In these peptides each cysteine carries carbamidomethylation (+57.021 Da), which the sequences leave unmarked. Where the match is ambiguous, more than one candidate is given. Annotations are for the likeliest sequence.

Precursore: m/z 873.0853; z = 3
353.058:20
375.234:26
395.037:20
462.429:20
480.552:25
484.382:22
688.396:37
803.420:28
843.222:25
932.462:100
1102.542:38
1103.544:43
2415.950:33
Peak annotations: y3 +TVR at 375.234; y6 +VVD at 688.396; y7 +D at 803.420; y8 +E at 932.462
Assignment: ESEAHFYLNTYTTKEDVVDTVR
Probability correct: 0.60
Next best: none of these - 0.40

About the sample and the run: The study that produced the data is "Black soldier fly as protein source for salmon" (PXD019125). Biological source: Salmo salar. Conditions of this sample: material: skin mucus; time: 7 weeks of feeding. Protein digestion was performed with trypsin. Peptides were fragmented with HCD and the spectra were recorded on Q Exactive.